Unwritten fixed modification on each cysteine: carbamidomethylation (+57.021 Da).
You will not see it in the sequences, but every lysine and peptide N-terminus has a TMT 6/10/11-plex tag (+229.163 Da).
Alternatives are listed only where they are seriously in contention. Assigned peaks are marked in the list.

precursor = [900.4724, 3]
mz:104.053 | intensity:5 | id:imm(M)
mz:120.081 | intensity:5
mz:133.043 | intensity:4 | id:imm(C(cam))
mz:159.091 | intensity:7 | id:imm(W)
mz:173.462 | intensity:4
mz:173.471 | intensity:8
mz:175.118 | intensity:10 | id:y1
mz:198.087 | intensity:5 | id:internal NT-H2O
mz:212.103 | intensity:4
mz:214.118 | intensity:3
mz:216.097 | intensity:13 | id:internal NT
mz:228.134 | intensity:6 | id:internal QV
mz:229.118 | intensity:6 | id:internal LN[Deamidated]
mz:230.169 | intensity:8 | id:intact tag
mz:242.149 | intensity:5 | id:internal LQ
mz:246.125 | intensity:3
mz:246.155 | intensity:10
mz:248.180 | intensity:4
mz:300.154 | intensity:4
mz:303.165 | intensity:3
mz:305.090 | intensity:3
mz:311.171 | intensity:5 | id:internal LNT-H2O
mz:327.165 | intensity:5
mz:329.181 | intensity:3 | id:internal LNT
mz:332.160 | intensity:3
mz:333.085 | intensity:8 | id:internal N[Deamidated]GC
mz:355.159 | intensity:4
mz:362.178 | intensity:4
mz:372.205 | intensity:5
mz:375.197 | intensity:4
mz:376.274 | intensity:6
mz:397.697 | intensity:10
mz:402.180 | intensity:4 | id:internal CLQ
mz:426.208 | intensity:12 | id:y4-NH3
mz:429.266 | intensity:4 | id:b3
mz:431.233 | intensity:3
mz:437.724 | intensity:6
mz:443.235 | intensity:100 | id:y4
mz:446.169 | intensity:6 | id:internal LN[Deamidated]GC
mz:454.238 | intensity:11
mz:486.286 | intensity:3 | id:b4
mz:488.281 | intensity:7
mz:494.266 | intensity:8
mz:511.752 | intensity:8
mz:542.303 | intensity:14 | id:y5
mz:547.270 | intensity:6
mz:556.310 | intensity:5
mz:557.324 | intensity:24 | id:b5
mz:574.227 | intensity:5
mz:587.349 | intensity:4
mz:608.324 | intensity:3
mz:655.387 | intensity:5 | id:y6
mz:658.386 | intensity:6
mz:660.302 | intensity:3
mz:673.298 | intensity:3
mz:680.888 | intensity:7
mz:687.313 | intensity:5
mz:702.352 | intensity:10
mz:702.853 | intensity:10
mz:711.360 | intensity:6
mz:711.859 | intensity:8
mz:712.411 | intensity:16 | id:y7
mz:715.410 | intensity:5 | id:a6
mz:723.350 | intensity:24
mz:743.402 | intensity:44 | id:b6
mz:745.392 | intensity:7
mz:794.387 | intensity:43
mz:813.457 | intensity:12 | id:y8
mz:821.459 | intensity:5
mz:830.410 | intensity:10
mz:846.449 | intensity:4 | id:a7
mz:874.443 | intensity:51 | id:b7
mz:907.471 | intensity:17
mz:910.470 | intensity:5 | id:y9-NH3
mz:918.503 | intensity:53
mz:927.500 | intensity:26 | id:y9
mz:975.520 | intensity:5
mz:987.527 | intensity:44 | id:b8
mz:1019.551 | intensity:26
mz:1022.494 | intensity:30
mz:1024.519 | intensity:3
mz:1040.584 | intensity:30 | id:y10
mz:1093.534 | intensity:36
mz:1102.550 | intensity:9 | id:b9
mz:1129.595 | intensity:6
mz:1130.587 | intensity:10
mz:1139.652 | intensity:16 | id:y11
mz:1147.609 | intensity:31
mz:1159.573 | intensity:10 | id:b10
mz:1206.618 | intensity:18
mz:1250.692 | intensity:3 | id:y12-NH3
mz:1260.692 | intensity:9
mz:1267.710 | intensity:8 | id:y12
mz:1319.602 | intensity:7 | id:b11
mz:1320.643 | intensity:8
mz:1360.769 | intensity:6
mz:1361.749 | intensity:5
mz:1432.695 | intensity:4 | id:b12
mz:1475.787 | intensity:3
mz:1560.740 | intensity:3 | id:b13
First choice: GAAGAWMLN[Deamidated]GCLQVLNTGLVPGNR [99%]
Modified residues: deamidation on N9
Elemental formula: C114[13C]4H192N33[15N]O34S2
Theoretical neutral mass: 2698.3886 Da
Mass error: +2.5 ppm
Intensity explained: 49%
Bonds covered: 19 of 23
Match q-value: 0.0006
Source protein: Fatty acid synthase subunit alpha (CTHT_0037740, G0S866)

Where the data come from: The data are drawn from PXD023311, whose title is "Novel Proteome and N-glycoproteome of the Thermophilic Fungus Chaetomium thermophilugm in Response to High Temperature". This sample is of Thermochaetoides thermophila origin. Sample conditions: strain: CGMCC 3.17990; material: mycelium; medium: CCM medium; time: 3 days growth; temperature: 30, 50 and 55 °C mixed in one TMT set; fraction: 7. Digestion of the proteins employed trypsin. Spectra were acquired by HCD fragmentation; the instrument was Q Exactive Plus.